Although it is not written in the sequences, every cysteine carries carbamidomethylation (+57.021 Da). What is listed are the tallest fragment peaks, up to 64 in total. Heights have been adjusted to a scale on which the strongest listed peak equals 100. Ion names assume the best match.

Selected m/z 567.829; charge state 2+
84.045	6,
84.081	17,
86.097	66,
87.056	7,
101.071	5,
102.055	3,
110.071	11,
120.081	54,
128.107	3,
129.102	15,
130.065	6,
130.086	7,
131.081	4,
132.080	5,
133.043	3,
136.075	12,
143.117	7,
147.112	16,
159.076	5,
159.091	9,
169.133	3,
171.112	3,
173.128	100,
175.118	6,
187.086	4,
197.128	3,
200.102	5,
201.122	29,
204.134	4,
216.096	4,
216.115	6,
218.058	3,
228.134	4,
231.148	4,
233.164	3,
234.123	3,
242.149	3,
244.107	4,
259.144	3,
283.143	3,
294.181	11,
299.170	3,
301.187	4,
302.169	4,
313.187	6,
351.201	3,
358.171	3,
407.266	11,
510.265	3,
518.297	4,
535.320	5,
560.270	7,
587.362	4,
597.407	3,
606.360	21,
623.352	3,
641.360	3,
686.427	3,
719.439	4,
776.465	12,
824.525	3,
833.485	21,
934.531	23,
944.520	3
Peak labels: 147.112 (y1); 294.181 (y2); 407.266 (y3); 535.320 (y4); 606.360 (y5); 719.439 (y6); 776.465 (y7); 833.485 (y8); 934.531 (y9); 201.122 (b2); 302.169 (b3); 129.102 (y1-H2O); 130.086 (y1-NH3); 518.297 (y4-NH3); 173.128 (a2); 131.081 (internal TG-CO); 143.117 (internal GI-CO); 159.076 (internal TG); 171.112 (internal GI); 200.102 (internal AQ); 216.096 (internal TGG); 228.134 (internal GGI); 242.149 (internal QL); 299.170 (internal GGIA); 313.187 (internal IAQ); 84.045 (immonium Q-NH3); 84.081 (immonium K-NH3); 86.097 (immonium L/I); 101.071 (immonium Q); 120.081 (immonium F)
Top candidate: SLTGGIAQLFK
Probability correct: 99%
Alternatives: none
Elemental formula: C52H87N13O15 | Calculated mass: 1133.6445 Da | Explained intensity: 76% | Backbone bonds with an ion: 9 of 10 | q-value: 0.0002 | Measured neutral mass: 1133.643 Da | Residues whose order the peaks leave open: S1-L2

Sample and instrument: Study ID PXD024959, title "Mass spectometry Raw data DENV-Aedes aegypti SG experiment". Species in the dataset: Aedes aegypti and Dengue virus. The study looks for Aedes aegypti salivary gland proteins that bind dengue virus particles. Sucrose-purified DENV2 virions were incubated with or without salivary gland extract, re-purified on a sucrose gradient and analysed by LC-MS/MS in three biological replicates. Candidate binders were then tested by RNAi in cells and mosquitoes. Digestion protease: trypsin.